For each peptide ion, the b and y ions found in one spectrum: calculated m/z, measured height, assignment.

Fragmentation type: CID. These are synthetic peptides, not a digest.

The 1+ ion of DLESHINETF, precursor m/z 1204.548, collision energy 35
- 938.421 <100> "b8"
- 695.336 <86> "b6"
- 1039.469 <71> "b9"
- 582.252 <34> "b5"
- 809.379 <30> "b7"
- 847.394 <28> "y7"
- 1089.521 <18> "y9"
- 760.362 <17> "y6"
- 976.437 <8> "y8"
- 623.304 <2> "y5"

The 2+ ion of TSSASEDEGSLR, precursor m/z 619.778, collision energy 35
- 892.401 <100> "y8"
- 525.739 <65> "y10(2+)"
- 1050.470 <54> "y10"
- 676.326 <50> "y6"
- 805.369 <47> "y7"
- 432.257 <31> "y4"
- 561.299 <29> "y5"
- 963.438 <29> "y9"
- 569.255 <15> "y11(2+)"
- 375.235 <12> "y3"
- 446.704 <12> "y8(2+)"
- 678.258 <12> "b7"
- 434.188 <10> "b5"
- 563.231 <9> "b6"
- 807.300 <9> "b8"
- 347.156 <7> "b4"
- 288.203 <6> "y2"
- 951.354 <6> "b10"
- 189.087 <4> "b2"
- 864.322 <4> "b9"
- 1064.438 <4> "b11"
- 276.119 <3> "b3"
- 482.223 <3> "y9(2+)"
- 175.119 <1> "y1"
- 338.667 <1> "y6(2+)"

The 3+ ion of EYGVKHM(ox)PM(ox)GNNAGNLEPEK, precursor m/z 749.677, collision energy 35
- 693.820 <100> "y13(2+)"
- 373.208 <96> "y3"
- 937.912 <67> "b17(2+)"
- 786.399 <46> "y7"
- 899.914 <42> "y16(2+)"
- 977.959 <42> "y18(2+)"
- 695.798 <38> "b12(2+)"
- 731.316 <38> "b13(2+)"
- 729.378 <33> "y6"
- 857.436 <29> "y8"
- 835.867 <25> "y15(2+)"
- 861.392 <21> "b7"
- 971.479 <21> "y9"
- 1050.959 <21> "b19(2+)"
- 714.357 <17> "b6"
- 767.337 <17> "y14(2+)"
- 1142.544 <17> "y11"
- 502.251 <12> "y4"
- 873.390 <12> "b16(2+)"
- 615.335 <8> "y5"
- 431.200 <4> "b7(2+)"
- 638.776 <4> "b11(2+)"
- 645.293 <4> "y12(2+)"
- 949.448 <4> "y17(2+)"
- 1085.522 <4> "y10"

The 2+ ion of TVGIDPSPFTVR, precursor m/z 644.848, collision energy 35
- 803.441 <100> "y7"
- 918.468 <78> "y8"
- 1088.573 <39> "y10"
- 486.256 <33> "b5"
- 544.790 <26> "y10(2+)"
- 371.229 <12> "b4"
- 459.738 <11> "y8(2+)"
- 258.145 <10> "b3"
- 402.224 <10> "y7(2+)"
- 201.123 <9> "b2"
- 619.356 <8> "y5"
- 1031.552 <4> "y9"
- 594.325 <3> "y11(2+)"
- 670.341 <3> "b7"
- 706.388 <3> "y6"
- 353.698 <2> "y6(2+)"
- 375.235 <2> "y3"
- 914.462 <2> "b9"
- 1114.578 <2> "b11"
- 274.187 <1> "y2"
- 583.309 <1> "b6"

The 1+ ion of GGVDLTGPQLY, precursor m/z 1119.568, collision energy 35
- 938.494 <100> "b10"
- 577.298 <41> "y5"
- 520.277 <36> "y4"
- 678.346 <28> "y6"
- 825.410 <16> "b9"
- 791.430 <12> "y7"
- 906.457 <5> "y8"
- 600.299 <4> "b7"
- 543.277 <3> "b6"
- 423.224 <2> "y3"
- 697.352 <1> "b8"

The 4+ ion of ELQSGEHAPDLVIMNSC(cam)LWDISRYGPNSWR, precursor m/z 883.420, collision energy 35
- 1071.486 <100> "y17(2+)"
- 1005.966 <97> "y16(2+)"
- 1128.028 <85> "y18(2+)"
- 949.437 <49> "b9"
- 752.354 <47> "y18(3+)"
- 997.969 <35> "b18(2+)"
- 695.354 <29> "b13(2+)"
- 1119.520 <26> "b29(3+)"
- 1177.548 <26> "b11"
- 852.385 <25> "b8"
- 861.412 <25> "b16(2+)"
- 905.428 <25> "y14(2+)"
- 638.812 <24> "b12(2+)"
- 768.871 <22> "y12(2+)"
- 760.874 <20> "b14(2+)"
- 825.413 <20> "y13(2+)"
- 1054.162 <20> "y27(3+)"
- 675.831 <18> "y11(2+)"
- 1276.617 <16> "b12"
- 1064.464 <15> "b10"
- 589.278 <14> "b11(2+)"
- 714.660 <14> "y17(3+)"
- 1025.152 <14> "y26(3+)"
- 1091.009 <13> "b19(2+)"
- 817.896 <12> "b15(2+)"
- 618.318 <11> "y10(2+)"
- 659.326 <8> "y5"
- 958.118 <8> "b25(3+)"
- 1028.483 <8> "b27(3+)"
- 562.273 <7> "y4"
- 785.377 <7> "y19(3+)"
- 1134.543 <7> "y29(3+)"
- 716.347 <6> "y6"
- 1035.512 <6> "y8"
- 518.260 <5> "y8(2+)"
- 670.979 <5> "y16(3+)"
- 917.444 <5> "y23(3+)"
- 941.427 <5> "b17(2+)"
- 1057.494 <5> "b28(3+)"
- 1122.544 <5> "y9"
- 1205.064 <5> "b21(2+)"
- 1248.580 <5> "b22(2+)"
- 1389.701 <5> "b13"
- 371.193 <4> "b3"
- 781.348 <4> "b7"
- 893.765 <4> "y22(3+)"
- 939.111 <4> "b24(3+)"
- 990.469 <4> "b26(3+)"
- 1148.522 <4> "b20(2+)"
- 440.209 <3> "y7(2+)"
- 458.225 <3> "b4"
- 603.955 <3> "y14(3+)"
- 963.130 <3> "y24(3+)"
- 1235.628 <3> "y10"
- 1436.673 <3> "b25(2+)"
- 330.167 <2> "y5(2+)"
- 358.677 <2> "y6(2+)"
- 426.696 <2> "b8(2+)"
- 515.246 <2> "b5"
- 532.736 <2> "b10(2+)"
- 632.965 <2> "y15(3+)"
- 644.289 <2> "b6"
- 391.177 <1> "b7(2+)"
- 550.611 <1> "y13(3+)"
- 1326.631 <1> "b23(2+)"
- 1375.662 <1> "y23(2+)"
- 1408.163 <1> "b24(2+)"

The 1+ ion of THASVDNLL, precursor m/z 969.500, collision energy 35
- 838.405 <100> "b8"
- 725.321 <16> "b7"
- 611.278 <13> "b6"
- 731.393 <6> "y7"
- 496.251 <5> "b5"
- 310.151 <3> "b3"
- 397.183 <3> "b4"
- 660.356 <2> "y6"
- 868.452 <2> "y8"